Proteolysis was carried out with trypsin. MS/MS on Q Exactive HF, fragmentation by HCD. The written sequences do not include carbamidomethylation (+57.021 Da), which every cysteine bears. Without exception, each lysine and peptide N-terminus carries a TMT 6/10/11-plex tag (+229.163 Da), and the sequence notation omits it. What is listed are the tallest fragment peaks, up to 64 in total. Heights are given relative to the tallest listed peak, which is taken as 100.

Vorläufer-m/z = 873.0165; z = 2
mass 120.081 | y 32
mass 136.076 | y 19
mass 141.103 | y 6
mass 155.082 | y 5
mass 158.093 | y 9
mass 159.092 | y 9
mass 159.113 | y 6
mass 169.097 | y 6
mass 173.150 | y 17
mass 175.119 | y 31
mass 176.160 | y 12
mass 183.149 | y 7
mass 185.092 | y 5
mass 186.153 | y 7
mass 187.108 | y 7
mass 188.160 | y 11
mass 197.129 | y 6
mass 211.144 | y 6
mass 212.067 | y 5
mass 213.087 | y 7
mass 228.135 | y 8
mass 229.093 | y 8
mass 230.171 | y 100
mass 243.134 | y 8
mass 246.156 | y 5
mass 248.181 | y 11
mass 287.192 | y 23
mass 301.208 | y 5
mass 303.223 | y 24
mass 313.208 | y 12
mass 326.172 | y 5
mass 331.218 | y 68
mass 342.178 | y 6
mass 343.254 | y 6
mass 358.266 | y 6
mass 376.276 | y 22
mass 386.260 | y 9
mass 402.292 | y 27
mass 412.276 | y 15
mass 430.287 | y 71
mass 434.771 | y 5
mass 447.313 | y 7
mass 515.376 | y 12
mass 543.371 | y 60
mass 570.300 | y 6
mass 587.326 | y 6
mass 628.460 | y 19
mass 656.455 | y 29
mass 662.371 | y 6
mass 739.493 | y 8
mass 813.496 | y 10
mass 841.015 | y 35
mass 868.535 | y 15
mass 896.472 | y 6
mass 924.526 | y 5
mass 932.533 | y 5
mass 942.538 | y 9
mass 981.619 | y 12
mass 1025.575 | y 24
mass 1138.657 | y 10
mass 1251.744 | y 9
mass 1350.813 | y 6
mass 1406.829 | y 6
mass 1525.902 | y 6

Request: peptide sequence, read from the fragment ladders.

The neutral mass of the precursor (m/z 873.0165, 2+) is 1744.018 Da.

We read the y series from the C-terminus, starting from water plus a proton (19.018):
y1 175.119: +156.101 = R
y2 246.156: +71.037 = A
y(n) 587.326: +341.170 = a gap that this step does not resolve
y(n) 813.496: +226.170 = tentatively L/I + L/I
y(n) 942.538: +129.042 = E
Delta (MH+ - last y): 802.49 = a gap that this step does not resolve

Series: b; read from: N-terminus; start: a proton (1.007):
b1 331.218: +330.211 = T with the terminal +229.16
b2 430.287: +99.069 = V
b3 543.371: +113.084 = L/I
b4 656.455: +113.084 = L/I
b6 932.533: +276.078 = a gap (could be E + M(+15.99), in either order)

From b 656.455, y 942.538 and the neutral mass: 147.04 = M(+15.99)

Putting the steps together: TVLLM(ox)E<gap 226.170><gap 341.170>AR. This is not a full sequence. Each L may be isoleucine.

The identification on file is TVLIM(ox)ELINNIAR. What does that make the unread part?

226.170: LI, 226.168 by calculation
341.170: NNI, 341.170 by calculation
Total: 1744.012 Da calculated, 1744.018 Da from the precursor.

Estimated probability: 99%
Annotated peaks: {"158.093": "y1-NH3", "175.119": "y1", "228.135": "int. IN", "229.093": "int. NN", "230.171": "cleaved tag", "243.134": "int. EL", "246.156": "y2", "303.223": "a1", "331.218": "b1", "342.178": "int. INN", "402.292": "a2", "412.276": "b2-H2O", "430.287": "b2", "515.376": "a3", "543.371": "b3", "570.300": "y5-NH3", "587.326": "y5", "628.460": "a4", "656.455": "b4", "739.493": "b5-CH4SO", "813.496": "y7", "841.015": "precursor-CH4SO 2+", "868.535": "b6-CH4SO", "924.526": "y8-H2O", "932.533": "b6", "942.538": "y8", "981.619": "b7-CH4SO", "1025.575": "y9-CH4SO", "1138.657": "y10-CH4SO", "1251.744": "y11-CH4SO", "1350.813": "y12-CH4SO"}